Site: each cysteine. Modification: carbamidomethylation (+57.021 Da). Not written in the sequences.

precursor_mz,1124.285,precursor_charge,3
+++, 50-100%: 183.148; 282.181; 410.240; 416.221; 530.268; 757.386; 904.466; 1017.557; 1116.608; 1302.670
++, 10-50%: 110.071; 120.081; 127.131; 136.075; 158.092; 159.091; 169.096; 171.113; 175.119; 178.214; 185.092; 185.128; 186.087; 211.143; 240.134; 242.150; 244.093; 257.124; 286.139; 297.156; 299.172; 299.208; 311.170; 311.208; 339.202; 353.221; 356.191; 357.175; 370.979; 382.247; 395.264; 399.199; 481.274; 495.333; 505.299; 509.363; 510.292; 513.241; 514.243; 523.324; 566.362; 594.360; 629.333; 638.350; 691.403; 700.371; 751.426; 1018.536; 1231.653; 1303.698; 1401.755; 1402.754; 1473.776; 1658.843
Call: LAPLAGAPALLDGALLGQAGGAAVADVLFGAVNPSGR, probability 0.99
PTMs: none
Elemental formula: C151H248N42O45
Intensity explained: 75%
Protein: Exo-alpha-(1->6)-L-arabinopyranosidase (KCV87_31045, A0AA45L5H1)
Position in protein: 451-487
Organism: Actinosynnema pretiosum
Fragment assignments: immonium F = 120.081, y1-NH3 = 158.092, int(AP) = 169.096, int(LG) = 171.113, y1 = 175.119, int(PL-CO) = 183.148, int(PS) = 185.092, b2 = 185.128, int(GQ) = 186.087, int(PL) = 211.143, int(APA) = 240.134, int(LAG) = 242.150, int(DGA) = 244.093, y5-NH3^2 = 257.124, b3 = 282.181, int(LDG) = 286.139, int(AGAP) = 297.156, int(LGQ) = 299.172, int(VNP) = 311.170, int(PLAG) = 339.202, int(LDGA) = 357.175, b4 = 395.264, y4-NH3 = 399.199, int(PLAGA) = 410.240, y4 = 416.221, int(PALLD) = 510.292, y5-NH3 = 513.241, b6 = 523.324, y5 = 530.268, a7 = 566.362, b7 = 594.360, y6 = 629.333, b8 = 691.403, y7 = 700.371, y8 = 757.386, y9 = 904.466, y10 = 1017.557, y11 = 1116.608, y12 = 1231.653, y13 = 1302.670, y14 = 1401.755, y14 isotope = 1402.754

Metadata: Organism of origin: Actinosynnema pretiosum. The study asks which proteins of the ansamitocin P-3 (AP-3) producer Actinosynnema pretiosum bind its own product. Cell lysates were photo-crosslinked with an AP-3-derived diazirine-alkyne probe (QG-YNE) or a control probe lacking AP-3 (dead-YNE), enriched on streptavidin, and compared by TMT 2-plex in three assays with different UV exposure times. The sample: strain: ATCC 31280; material: mycelium cell lysate; genotype: wild type; extract: photoaffinity probe pull-down, streptavidin enrichment; tmt mix: dead-YNE control probe (126) and QG-YNE AP-3 probe (127). Cleaved with trypsin. Fragment spectra were generated by HCD and measured on Orbitrap Fusion Lumos.